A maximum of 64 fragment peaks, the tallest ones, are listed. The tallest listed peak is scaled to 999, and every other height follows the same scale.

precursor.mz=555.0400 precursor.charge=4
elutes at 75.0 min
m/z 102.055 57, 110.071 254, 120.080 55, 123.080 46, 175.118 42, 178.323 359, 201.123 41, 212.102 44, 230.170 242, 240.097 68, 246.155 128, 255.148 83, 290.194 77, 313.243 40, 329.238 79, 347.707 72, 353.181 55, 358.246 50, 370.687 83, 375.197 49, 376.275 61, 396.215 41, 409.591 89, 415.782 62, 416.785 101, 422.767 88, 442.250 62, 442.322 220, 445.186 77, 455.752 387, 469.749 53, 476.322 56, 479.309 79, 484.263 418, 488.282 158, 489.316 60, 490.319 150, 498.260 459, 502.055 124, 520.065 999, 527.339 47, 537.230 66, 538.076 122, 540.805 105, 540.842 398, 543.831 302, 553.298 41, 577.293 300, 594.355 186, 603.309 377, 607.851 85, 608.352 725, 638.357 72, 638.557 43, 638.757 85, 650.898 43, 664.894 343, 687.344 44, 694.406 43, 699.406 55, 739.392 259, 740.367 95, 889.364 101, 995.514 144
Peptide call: (tmt)-K(tmt)QELEEIC(mmts)HDLEAR, probability 99%
Mods: a TMT 6/10/11-plex tag on the N-terminus, a TMT 6/10/11-plex tag on K1 and methylthio (MMTS) blocking on C8; Chemical formula: C88[13C]8H159N23[15N]2O30S2; Explained intensity: 39%; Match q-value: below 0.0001; Protein: Myosin-9 (Myh9, Q8VDD5); Position in protein: 910-923; Protein's organism: Mus musculus; Precursor neutral mass: 2216.131 Da; Residues the ladder does not order: K1-Q2
Interpreted peaks: imm(E) (102.055); imm(H) (110.071); y1 (175.118); intact tag (230.170); y2 (246.155); b2²⁺ (358.246); y6²⁺ (370.687); y3 (375.197); b3²⁺ (422.767); y7²⁺ (445.186); b4²⁺ (479.309); y4 (488.282); b5²⁺ (543.831); b10³⁺ (577.293); y5 (603.309); b6²⁺ (608.352); b7²⁺ (664.894); b8²⁺ (739.392); y6 (740.367); y7 (889.364)

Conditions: The sample was sourced from Mus musculus. Proteins were subjected to digestion with trypsin. The instrument was Orbitrap Fusion Lumos.